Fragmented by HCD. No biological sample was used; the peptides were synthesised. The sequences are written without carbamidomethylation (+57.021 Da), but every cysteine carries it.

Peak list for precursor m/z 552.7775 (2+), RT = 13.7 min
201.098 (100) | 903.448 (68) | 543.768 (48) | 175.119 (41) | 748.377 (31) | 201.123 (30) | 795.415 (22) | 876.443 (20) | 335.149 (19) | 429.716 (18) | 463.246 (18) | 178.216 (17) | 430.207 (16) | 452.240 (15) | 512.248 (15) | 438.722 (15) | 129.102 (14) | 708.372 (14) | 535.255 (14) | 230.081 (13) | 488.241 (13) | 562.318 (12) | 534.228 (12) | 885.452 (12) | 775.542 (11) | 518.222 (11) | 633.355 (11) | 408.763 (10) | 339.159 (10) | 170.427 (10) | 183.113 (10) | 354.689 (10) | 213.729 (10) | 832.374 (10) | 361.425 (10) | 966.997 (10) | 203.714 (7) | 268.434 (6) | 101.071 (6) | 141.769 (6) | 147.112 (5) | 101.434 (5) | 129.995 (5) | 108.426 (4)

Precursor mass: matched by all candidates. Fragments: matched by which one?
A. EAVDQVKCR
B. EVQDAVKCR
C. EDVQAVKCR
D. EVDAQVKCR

Candidate B.

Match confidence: 99%
Annotated peaks: imm(Q) 101.071, y1 175.119, a2 201.123, y2 335.149, y7-H2O 2+ 429.716, y7-NH3 2+ 430.207, y7 2+ 438.722, y3 463.246, precursor-H2O 2+ 543.768, y4 562.318, y5 633.355, y6 748.377, y7 876.443